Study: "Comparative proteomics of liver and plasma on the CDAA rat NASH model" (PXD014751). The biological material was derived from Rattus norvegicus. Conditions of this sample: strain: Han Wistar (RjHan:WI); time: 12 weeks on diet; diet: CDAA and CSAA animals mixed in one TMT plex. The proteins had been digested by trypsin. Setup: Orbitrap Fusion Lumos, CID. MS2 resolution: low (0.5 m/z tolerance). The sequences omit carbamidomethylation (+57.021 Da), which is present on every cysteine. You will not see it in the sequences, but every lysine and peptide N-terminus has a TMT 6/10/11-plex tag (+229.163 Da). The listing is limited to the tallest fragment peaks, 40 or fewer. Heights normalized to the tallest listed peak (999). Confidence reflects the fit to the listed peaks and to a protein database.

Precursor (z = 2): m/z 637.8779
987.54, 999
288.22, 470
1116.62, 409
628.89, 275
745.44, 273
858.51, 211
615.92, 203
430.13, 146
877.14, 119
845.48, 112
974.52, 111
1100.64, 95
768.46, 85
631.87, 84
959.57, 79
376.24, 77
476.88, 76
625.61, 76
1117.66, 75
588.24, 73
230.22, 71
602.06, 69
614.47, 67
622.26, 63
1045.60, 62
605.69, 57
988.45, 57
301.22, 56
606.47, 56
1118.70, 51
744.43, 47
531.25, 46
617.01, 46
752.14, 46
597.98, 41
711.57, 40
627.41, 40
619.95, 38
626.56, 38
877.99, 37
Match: AETTLLELR
Reliability: 0.99
PTMs: only the fixed ones
Formula: C53[13C]4H100N13[15N]O18
Matched intensity: 59%
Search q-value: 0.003
Protein: Keratin, type I cytoskeletal 18 (Krt18, Q5BJY9)
Location: 285-293
Organism: Rattus norvegicus
Neutral mass: 1273.741 Da
Explained peaks: 987.54 -> b7, 288.22 -> y2, 628.89 -> precursor-H2O²⁺, 745.44 -> b5, 858.51 -> b6, 430.13 -> b2, 845.48 -> y7, 974.52 -> y8, 1100.64 -> b8, 959.57 -> a7, 988.45 -> b7 iso1, 301.22 -> b1, 744.43 -> y6, 531.25 -> b3